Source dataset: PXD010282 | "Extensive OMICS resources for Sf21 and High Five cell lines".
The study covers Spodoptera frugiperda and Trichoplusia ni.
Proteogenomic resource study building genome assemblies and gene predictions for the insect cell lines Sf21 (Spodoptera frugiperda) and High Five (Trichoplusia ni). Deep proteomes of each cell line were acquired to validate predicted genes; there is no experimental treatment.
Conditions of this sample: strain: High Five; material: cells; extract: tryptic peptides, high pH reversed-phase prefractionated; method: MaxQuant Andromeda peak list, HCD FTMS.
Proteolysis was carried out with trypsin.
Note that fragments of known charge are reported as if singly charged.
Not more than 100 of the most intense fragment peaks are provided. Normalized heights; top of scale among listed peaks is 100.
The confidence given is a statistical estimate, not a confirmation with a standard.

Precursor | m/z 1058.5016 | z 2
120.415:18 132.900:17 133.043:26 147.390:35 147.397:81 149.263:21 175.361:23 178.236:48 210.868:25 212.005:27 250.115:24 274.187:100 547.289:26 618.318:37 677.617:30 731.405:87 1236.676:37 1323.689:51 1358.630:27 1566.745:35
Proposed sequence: ELC(+57.02)FDQSGTYLAIAGTDVR
P(correct): 90%
Not ruled out: none found
Mods: carbamidomethylation on C3
Formula: C91H142N24O32S
Precursor error: -2.7 ppm
Matched intensity: 51%
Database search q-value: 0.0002
Marked peaks:
274.187	y2+
731.405	y7+
1323.689	y13+
618.318	y6+
1236.676	y12+
1566.745	y15+
547.289	y5+
133.043	immonium C(cam)